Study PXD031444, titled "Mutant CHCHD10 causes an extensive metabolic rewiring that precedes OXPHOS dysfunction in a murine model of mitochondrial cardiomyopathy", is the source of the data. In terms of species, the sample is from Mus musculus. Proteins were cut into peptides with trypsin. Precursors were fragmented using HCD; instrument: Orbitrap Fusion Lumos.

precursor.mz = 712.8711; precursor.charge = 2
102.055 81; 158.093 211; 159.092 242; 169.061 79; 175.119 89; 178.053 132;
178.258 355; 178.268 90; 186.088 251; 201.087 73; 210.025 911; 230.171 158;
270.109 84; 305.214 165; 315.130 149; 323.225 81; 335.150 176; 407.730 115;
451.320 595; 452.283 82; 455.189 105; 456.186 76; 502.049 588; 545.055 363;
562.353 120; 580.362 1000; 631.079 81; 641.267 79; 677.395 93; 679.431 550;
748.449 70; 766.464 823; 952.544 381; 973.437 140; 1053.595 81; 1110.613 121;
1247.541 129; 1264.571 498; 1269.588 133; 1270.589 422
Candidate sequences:
  NAEGTWSVEK(tmtpro) [0.99]
Precursor error: +0.6 ppm
Share of listed intensity explained: 52%
Species: Mus musculus
Residues the ladder does not order: N1-A2
Assigned peaks: y2 = 580.36, y4 = 766.46, y1 = 451.32, y3 = 679.43, y5 = 952.54, b2 = 186.09, imm(W) = 159.09, a2 = 158.09, cleaved tag = 305.21, b3 = 315.13, y7 = 1110.61, y2-H2O = 562.35, b5-H2O = 455.19, imm(E) = 102.06, y6 = 1053.60, b2-NH3 = 169.06, b6-H2O = 641.27, int. AE = 201.09, y4-H2O = 748.45